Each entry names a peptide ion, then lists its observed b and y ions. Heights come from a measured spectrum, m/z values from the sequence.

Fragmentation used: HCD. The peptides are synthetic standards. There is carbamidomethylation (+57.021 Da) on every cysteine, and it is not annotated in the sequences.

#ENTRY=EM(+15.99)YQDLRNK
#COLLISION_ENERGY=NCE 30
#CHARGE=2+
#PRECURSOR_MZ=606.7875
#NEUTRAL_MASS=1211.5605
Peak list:
[147.1128, 13%] y1
[261.1557, 11%] y2
[277.0853, 40%] b2
[387.2169, 5%] y6^2+
[417.2568, 27%] y3
[440.1486, 6%] b3
[468.7485, 37%] y7^2+
[530.3409, 65%] y4
[542.2662, 24%] y8^2+
[645.3679, 65%] y5
[683.2341, 2%] b5
[773.4265, 45%] y6
[936.4897, 100%] y7
[952.4193, 5%] b7
[1066.4623, 9%] b8
END

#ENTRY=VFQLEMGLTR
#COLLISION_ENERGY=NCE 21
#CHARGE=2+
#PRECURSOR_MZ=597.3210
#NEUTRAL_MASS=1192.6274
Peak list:
[175.1190, 7%] y1
[247.1441, 56%] b2
[276.1666, 17%] y2
[375.2027, 77%] b3
[389.2507, 9%] y3
[446.2722, 43%] y4
[474.2526, 95%] y8^2+
[488.2867, 25%] b4
[547.7868, 45%] y9^2+
[577.3126, 51%] y5
[617.3293, 24%] b5
[706.3552, 77%] y6
[748.3698, 16%] b6
[805.3913, 5%] b7
[819.4393, 100%] y7
[918.4753, 7%] b8
[947.4979, 85%] y8
[1019.5230, 3%] b9
[1094.5663, 6%] y9
END

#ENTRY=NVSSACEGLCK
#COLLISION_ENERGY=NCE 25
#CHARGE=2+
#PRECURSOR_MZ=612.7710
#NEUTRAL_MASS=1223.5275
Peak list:
[147.1128, 2%] y1
[214.1186, 34%] b2
[301.1506, 5%] b3
[307.1435, 5%] y2
[477.2490, 5%] y4
[506.2153, 4%] y9^2+
[555.7495, 3%] y10^2+
[606.2916, 3%] y5
[766.3222, 10%] y6
[837.3593, 9%] y7
[924.3914, 19%] y8
[1011.4234, 100%] y9
END

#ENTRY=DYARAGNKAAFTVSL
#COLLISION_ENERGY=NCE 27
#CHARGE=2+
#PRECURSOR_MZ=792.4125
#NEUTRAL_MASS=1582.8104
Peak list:
[132.1019, 4%] y1
[219.1339, 36%] y2
[279.0975, 12%] b2
[318.2024, 10%] y3
[350.1347, 6%] b3
[419.2500, 9%] y4
[474.2383, 17%] b9^2+
[506.2358, 30%] b4
[509.7569, 24%] b10^2+
[566.3184, 8%] y5
[577.2729, 13%] b5
[583.2911, 22%] b11^2+
[633.8149, 48%] b12^2+
[637.3555, 4%] y6
[653.3673, 9%] y13^2+
[683.3491, 100%] b13^2+
[708.3926, 3%] y7
[726.8651, 90%] b14^2+
[734.8990, 47%] y14^2+
[748.3373, 30%] b7
[876.4323, 33%] b8
[947.4694, 36%] b9
[1018.5065, 40%] b10
[1078.5891, 4%] y11
[1165.5748, 33%] b11
[1266.6226, 6%] b12
END

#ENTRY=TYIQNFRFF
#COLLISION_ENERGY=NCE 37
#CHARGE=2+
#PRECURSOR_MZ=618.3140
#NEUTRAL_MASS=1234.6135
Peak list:
[166.0863, 13%] y1
[265.1183, 62%] b2
[313.1547, 7%] y2
[378.2024, 3%] b3
[469.2558, 14%] y3
[616.3242, 23%] y4
[730.3671, 62%] y5
[858.4257, 100%] y6
[923.4734, 4%] b7
[971.5098, 99%] y7
[1134.5731, 6%] y8
END

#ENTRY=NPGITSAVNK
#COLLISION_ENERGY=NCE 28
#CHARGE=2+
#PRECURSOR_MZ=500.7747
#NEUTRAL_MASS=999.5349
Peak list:
[147.1128, 5%] y1
[212.1030, 22%] b2
[261.1557, 13%] y2
[269.1244, 14%] b3
[360.2242, 5%] y3
[382.2085, 7%] b4
[431.2613, 6%] y4
[443.7533, 100%] y9^2+
[483.2562, 14%] b5
[518.2933, 21%] y5
[619.3409, 49%] y6
[732.4250, 11%] y7
[740.3937, 2%] b8
[789.4465, 21%] y8
[886.4993, 1%] y9
END

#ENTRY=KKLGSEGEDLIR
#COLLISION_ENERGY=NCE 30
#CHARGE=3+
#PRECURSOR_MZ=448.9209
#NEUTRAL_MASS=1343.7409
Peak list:
[129.1022, 17%] b2^2+
[175.1190, 35%] y1
[201.1472, 2%] y3^2+
[257.1972, 2%] b2
[258.6606, 2%] y4^2+
[288.2030, 40%] y2
[322.1923, 3%] b6^2+
[350.7030, 2%] b7^2+
[351.6927, 2%] y6^2+
[370.2813, 3%] b3
[401.2871, 46%] y3
[415.2243, 3%] b8^2+
[427.3027, 2%] b4
[472.7378, 6%] b9^2+
[514.3348, 3%] b5
[516.3140, 100%] y4
[529.2798, 1%] b10^2+
[585.8219, 1%] b11^2+
[608.8303, 11%] y11^2+
[643.3774, 5%] b6
[645.3566, 20%] y5
[700.3988, 6%] b7
[702.3781, 52%] y6
[829.4414, 1%] b8
[831.4207, 4%] y7
[944.4683, 2%] b9
[975.4742, 3%] y9
END

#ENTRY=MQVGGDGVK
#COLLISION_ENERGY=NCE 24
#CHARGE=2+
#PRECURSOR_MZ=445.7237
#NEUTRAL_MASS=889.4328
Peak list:
[147.1128, 3%] y1
[260.1064, 57%] b2
[303.2027, 6%] y3
[359.1747, 8%] b3
[380.2034, 5%] y8^2+
[475.2511, 3%] y5
[532.2725, 42%] y6
[631.3409, 100%] y7
[759.3995, 14%] y8
END

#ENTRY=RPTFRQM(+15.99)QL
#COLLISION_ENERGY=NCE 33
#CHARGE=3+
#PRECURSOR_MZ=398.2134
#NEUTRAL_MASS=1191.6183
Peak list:
[132.1019, 24%] y1
[254.1611, 26%] b2
[329.6928, 80%] b5^2+
[355.2088, 18%] b3
[393.7221, 100%] b6^2+
[467.2398, 54%] b7^2+
[470.2395, 4%] y7^2+
[502.2773, 10%] b4
[531.2691, 12%] b8^2+
[658.3784, 6%] b5
END